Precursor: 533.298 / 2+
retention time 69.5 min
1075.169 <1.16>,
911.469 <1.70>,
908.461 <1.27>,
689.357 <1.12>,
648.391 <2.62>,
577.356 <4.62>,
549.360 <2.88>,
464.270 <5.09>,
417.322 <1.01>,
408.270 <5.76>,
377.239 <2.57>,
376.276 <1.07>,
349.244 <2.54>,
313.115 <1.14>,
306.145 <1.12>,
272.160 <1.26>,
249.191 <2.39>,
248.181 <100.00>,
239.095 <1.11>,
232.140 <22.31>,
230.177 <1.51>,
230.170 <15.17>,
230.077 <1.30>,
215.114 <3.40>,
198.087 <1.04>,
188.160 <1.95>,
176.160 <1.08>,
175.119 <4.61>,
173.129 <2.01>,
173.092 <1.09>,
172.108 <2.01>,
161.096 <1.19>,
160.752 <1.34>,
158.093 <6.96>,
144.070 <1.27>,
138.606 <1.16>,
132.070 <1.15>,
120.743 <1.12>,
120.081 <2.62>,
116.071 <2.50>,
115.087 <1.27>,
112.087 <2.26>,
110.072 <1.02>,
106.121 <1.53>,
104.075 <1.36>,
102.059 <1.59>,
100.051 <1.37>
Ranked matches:
1. (+229.16)-FSIAADGR - 99%
Mods: a TMT 6/10/11-plex tag on the N-terminus
Formula: C44[13C]4H77N12[15N]O14
Explained intensity: 35%
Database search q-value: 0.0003
Source protein: Splicing factor 3B subunit 3 (Sf3b3, Q9W0M7)
Organism: Drosophila melanogaster
Stretches of unproven order: A5-D6
Assignments:
112.09,imm R-NH3
120.08,imm F
158.09,y1-NH3
175.12,y1
215.11,y2-NH3
230.17,tag ion
232.14,y2
272.16,int. SIA
349.24,a1
377.24,b1
464.27,b2
549.36,a3
577.36,b3
648.39,b4
689.36,y7

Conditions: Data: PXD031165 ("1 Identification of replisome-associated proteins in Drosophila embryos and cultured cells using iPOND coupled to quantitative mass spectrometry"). The biological material was derived from Drosophila melanogaster. Experimental condition: material: whole embryos; time: 3-5 h after egg laying (post-MZT); extract: iPOND streptavidin pull-down of EdU-labelled nascent chromatin; multiplexed conditions: EdU pulse and thymidine chase replicates. Protease for the digest: trypsin. The method of fragmentation was HCD.